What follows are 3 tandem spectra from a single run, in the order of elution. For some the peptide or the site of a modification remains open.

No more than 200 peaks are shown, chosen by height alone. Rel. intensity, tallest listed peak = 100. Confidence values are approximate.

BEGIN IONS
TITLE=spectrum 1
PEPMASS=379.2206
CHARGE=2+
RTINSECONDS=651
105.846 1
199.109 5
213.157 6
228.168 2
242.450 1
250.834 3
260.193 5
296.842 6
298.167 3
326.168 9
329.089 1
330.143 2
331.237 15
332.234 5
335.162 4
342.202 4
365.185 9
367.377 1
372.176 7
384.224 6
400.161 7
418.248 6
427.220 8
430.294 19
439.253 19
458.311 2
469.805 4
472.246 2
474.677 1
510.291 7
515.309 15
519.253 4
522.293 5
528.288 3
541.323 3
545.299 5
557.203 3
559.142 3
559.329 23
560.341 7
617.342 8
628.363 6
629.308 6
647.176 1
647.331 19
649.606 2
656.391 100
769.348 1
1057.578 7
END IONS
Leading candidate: TPEVLAK (0.30)
Labelled peaks: 331.237: y3, 430.294: y4, 656.391: y6, 199.109: b2, 427.220: b4, 522.293: b5-H2O, 342.202: internal-EVL, 439.253: internal-PEVL, 510.291: internal-PEVLA

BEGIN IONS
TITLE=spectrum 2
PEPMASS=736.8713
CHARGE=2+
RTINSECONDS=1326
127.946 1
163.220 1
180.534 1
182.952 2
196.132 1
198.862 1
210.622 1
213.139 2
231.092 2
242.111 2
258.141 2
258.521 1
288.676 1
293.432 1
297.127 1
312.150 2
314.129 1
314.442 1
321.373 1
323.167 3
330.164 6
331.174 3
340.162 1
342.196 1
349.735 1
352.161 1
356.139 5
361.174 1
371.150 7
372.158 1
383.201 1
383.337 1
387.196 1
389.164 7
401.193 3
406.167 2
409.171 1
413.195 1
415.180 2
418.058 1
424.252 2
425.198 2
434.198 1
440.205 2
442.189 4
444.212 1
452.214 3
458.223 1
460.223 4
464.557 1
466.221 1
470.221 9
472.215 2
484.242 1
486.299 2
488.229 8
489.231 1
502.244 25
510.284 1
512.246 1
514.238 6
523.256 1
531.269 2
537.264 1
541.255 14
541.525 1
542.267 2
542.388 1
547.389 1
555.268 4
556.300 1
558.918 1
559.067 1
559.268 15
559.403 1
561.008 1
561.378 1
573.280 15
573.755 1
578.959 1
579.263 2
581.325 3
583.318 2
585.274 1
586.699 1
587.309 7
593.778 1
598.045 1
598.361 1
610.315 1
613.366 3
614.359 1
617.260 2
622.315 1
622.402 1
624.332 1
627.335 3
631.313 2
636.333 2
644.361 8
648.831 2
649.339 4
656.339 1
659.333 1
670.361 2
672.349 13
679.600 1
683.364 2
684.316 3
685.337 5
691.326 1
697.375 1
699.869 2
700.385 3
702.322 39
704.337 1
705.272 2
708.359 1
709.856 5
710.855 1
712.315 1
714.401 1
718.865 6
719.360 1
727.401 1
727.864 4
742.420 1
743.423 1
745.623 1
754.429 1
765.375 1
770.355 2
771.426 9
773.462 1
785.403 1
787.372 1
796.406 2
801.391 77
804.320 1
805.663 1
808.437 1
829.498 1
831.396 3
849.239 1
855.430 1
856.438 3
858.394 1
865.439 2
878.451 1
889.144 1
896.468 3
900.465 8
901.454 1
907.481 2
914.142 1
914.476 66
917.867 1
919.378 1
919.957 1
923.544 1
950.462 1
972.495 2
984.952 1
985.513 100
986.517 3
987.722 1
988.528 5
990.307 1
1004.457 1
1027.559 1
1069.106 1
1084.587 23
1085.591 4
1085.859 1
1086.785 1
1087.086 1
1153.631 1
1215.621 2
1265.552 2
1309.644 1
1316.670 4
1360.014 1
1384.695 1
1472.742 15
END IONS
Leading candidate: unidentified

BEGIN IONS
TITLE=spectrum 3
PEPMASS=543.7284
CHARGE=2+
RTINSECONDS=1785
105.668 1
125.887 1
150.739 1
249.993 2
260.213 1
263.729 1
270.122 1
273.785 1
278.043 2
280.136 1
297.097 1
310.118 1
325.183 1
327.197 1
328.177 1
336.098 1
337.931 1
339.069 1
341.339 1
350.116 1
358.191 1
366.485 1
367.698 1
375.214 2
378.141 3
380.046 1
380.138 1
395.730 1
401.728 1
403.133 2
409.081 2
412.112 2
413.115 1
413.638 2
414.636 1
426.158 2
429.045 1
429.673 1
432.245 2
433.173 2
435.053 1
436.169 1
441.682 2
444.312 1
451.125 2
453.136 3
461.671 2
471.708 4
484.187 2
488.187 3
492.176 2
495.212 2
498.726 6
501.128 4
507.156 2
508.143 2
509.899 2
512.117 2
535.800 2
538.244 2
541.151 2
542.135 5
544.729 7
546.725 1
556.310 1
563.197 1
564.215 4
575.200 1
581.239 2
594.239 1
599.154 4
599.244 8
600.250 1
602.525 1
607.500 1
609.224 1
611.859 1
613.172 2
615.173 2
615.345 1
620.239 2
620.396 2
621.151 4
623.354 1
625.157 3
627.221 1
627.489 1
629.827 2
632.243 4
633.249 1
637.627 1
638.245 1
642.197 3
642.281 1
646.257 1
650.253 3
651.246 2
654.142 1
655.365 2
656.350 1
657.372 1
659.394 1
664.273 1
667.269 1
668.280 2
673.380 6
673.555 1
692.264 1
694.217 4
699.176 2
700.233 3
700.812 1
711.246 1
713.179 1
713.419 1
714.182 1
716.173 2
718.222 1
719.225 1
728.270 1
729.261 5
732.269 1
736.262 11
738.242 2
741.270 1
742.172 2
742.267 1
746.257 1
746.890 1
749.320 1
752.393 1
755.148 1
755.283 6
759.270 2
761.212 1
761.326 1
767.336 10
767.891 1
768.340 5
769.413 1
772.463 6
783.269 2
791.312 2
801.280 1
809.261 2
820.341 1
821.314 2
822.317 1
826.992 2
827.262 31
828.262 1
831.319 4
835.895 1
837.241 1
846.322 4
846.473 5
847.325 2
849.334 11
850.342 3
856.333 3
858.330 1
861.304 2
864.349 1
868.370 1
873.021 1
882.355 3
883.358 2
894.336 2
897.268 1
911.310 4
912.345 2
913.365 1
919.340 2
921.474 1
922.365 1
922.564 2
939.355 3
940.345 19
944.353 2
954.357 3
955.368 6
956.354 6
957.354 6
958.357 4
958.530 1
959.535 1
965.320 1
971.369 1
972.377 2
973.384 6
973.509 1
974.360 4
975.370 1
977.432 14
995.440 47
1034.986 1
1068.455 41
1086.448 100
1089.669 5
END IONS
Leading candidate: not identified

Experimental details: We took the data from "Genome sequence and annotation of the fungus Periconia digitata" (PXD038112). Sample source (organism): Periconia digitata. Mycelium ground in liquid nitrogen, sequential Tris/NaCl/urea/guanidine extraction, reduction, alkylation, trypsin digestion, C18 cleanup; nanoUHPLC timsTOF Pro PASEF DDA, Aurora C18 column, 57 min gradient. Sample conditions: strain: Y3 (CNCM I-4278); material: mycelium. Digestion: trypsin. The mass spectrometer was timsTOF Pro.